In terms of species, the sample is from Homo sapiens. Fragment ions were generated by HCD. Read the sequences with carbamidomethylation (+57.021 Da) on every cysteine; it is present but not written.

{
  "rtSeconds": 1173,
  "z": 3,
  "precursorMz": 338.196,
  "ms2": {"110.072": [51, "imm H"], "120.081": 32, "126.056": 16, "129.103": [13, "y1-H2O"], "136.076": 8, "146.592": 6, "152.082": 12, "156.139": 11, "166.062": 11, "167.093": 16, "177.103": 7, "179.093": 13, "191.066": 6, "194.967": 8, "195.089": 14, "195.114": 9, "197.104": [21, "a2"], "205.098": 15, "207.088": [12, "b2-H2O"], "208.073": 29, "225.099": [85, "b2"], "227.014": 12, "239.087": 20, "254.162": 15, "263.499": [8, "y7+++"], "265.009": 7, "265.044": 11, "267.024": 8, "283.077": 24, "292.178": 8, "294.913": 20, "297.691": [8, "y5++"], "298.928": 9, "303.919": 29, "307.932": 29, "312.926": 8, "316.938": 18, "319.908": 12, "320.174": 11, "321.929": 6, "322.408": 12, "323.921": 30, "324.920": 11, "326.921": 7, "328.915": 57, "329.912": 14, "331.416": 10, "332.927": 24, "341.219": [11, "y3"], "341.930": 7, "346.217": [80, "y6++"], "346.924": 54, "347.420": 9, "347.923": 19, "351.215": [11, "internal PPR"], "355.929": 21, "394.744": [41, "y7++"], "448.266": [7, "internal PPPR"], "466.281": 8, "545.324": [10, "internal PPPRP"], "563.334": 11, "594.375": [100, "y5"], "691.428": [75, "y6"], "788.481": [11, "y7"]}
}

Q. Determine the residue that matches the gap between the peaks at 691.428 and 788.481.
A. The observed gap, 97.053, agrees with the residue mass of proline (P), 97.053.

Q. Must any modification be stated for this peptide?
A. None to report.

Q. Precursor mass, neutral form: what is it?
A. 1011.566 Da, where the mass equals 3 times (m/z − 1.00728).

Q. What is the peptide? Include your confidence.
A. SHPPPRPPK
Conf.: very strong